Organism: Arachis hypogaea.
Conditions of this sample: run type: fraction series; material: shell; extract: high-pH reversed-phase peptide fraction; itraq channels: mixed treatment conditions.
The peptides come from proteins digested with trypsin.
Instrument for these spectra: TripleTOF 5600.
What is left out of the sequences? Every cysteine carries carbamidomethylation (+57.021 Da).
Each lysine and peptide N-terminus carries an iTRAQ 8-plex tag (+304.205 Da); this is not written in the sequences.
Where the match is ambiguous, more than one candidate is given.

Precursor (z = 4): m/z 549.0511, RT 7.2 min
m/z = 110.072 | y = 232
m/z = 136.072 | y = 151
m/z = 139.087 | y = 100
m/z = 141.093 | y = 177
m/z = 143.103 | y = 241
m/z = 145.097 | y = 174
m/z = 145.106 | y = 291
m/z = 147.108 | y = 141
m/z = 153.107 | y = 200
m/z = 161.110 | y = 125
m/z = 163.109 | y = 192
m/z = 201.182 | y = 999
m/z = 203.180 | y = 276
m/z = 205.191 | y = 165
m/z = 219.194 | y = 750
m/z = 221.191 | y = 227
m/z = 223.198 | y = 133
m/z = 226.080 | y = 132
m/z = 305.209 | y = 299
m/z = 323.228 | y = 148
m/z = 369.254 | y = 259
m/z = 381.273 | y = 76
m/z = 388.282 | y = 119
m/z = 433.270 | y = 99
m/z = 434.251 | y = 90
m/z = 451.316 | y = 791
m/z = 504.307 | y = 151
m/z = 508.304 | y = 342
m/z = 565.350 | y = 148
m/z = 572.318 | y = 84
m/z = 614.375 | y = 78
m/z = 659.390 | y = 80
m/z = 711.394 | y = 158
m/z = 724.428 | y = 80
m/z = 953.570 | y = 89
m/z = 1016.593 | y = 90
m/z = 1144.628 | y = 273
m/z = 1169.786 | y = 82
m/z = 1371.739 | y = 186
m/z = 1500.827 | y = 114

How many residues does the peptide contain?
Length: 10 residues.

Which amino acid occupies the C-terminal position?
Lysine (K)

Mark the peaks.
y1 = 451.316 | y2 = 565.350 | b1(2+) = 369.254 | b3(2+) = 508.304 | b4 = 1144.628 | b6 = 1371.739 | b7 = 1500.827 | imm Y = 136.072 | cleaved tag = 305.209

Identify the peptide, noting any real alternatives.
* KYDEINEQNK, 99%

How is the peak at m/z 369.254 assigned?
m/z 369.254 = b1(2+); the first residue (K), charge 2+.

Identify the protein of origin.
Uncharacterized protein (Ahy_A06g028755, A0A445CRR2), residues 1156 to 1165 (other genes whose proteins hold it: 4).

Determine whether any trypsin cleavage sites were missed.
Yes; the enzyme missed 1, after K1.